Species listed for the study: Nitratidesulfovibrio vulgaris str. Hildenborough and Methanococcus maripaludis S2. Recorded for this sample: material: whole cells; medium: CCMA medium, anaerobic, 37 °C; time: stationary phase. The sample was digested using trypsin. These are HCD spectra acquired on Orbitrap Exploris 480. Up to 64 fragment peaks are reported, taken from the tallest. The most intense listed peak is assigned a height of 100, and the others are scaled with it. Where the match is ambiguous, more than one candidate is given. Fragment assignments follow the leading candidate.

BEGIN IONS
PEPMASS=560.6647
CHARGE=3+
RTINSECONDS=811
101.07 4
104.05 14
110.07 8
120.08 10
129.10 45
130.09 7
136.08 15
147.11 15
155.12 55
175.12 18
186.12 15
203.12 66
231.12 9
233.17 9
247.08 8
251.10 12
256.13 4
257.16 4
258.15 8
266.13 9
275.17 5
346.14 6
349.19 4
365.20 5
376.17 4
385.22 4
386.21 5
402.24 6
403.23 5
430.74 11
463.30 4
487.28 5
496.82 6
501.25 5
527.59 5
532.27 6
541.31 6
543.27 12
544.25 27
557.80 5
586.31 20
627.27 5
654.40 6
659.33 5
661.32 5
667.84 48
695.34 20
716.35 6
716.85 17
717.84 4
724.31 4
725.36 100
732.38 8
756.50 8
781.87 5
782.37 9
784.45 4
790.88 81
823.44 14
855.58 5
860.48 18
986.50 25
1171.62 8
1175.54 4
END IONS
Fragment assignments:
ion	m/z
imm(H)	110.07
y1-H2O	129.10
y1-NH3	130.09
y1	147.11
y5	541.31
y6	654.40
Putative peptide: IEEKKDGLIITGVHK (prob. 60%) / something else (prob. 40%)
Observed mass: 1678.972 Da
Probable second peptide in the scan: VMDYGKYKYEQQK (3+, m/z 560.61): b2 231.12, y2 275.17, b3 346.14, y4 532.27, y5 695.34, y6 823.44, y7 986.50, y9 1171.62